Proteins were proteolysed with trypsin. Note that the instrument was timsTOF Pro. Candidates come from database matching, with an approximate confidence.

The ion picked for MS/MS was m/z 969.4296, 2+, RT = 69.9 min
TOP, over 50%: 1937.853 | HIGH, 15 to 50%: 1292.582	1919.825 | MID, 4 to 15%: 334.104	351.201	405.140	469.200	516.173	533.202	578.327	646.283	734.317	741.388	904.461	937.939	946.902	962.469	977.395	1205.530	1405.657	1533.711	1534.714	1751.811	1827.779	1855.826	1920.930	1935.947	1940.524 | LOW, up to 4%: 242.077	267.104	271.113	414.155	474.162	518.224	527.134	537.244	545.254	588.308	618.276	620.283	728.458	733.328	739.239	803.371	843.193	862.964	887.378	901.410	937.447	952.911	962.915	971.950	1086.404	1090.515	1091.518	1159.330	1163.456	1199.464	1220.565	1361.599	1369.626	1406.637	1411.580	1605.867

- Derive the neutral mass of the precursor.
  Take the m/z, subtract 1.00728, multiply what remains by 2, and you get 1936.845 Da.

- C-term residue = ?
  Lysine (K).

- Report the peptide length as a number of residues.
  The peptide is 17 residues long.

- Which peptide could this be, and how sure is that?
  {"M(+15.99)DAAQLSDEGYYNIFGK": "99%"}

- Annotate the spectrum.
  334.104 → b_3
351.201 → y_3
405.140 → b_4
469.200 → b_5-64
516.173 → b_5-17
533.202 → b_5
537.244 → y_9-17(2+)
578.327 → y_5
646.283 → b_6
733.328 → b_7
741.388 → y_6
904.461 → y_7
977.395 → b_9
1090.515 → y_9
1091.518 → y_9+i
1205.530 → y_10
1292.582 → y_11
1405.657 → y_12
1533.711 → y_13
1534.714 → y_13+i
1937.853 → precursor

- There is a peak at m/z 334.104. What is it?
  The peak at m/z 334.104 belongs to b_3, i.e. the first 3 residues (MDA), charge 1+.